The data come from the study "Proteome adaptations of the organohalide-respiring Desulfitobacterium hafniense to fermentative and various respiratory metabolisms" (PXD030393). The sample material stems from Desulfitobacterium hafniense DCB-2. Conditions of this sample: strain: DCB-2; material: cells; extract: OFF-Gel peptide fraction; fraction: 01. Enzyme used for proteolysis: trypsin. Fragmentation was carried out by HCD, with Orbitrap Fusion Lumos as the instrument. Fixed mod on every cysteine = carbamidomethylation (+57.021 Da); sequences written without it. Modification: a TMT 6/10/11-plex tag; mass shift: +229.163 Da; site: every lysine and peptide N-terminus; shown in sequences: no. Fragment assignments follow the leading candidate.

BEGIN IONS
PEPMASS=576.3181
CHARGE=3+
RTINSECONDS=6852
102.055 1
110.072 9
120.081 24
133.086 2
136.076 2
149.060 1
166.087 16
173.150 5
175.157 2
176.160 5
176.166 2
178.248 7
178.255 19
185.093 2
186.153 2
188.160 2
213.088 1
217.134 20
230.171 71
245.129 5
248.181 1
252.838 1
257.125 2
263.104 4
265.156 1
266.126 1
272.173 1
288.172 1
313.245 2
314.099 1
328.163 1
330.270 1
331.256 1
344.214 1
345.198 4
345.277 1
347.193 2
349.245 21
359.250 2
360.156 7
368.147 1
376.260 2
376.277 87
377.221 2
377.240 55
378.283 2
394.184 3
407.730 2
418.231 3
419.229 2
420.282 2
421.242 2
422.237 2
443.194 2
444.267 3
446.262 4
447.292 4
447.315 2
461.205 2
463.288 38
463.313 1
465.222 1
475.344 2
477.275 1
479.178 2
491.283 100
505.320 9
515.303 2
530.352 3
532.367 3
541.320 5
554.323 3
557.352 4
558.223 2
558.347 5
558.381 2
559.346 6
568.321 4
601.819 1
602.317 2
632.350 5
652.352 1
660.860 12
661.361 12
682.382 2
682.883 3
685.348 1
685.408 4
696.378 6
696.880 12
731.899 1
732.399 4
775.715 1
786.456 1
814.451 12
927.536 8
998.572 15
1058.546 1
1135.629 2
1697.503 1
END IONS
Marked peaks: 102.055 imm(E) | 110.072 imm(H) | 120.081 imm(F) | 166.087 y1 | 230.171 intact tag | 265.156 y2 | 345.198 b1 | 444.267 b2 | 557.352 b3 | 568.321 b8^2 | 632.350 b9^2 | 652.352 b10-NH3^2 | 660.860 b10^2 | 661.361 b10^2 13C | 685.408 b4 | 696.378 b11^2 | 731.899 b12^2 | 786.456 a5 | 814.451 b5 | 927.536 b6 | 998.572 b7 | 1135.629 b8
Best candidate: DVLQELAHQGAAVF
How sure: confident, 99%
Chemical formula: C75[13C]4H124N19[15N]O23 | Calculated monoisotopic mass: 1725.9253 Da | Bond coverage: 13 of 13 | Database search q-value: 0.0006 | From protein: ABC transporter related (Dhaf_2557, B8FV75) | Measured neutral mass: 1725.932 Da | Specificity: one end was not made by the enzyme | Order not shown by the fragments: none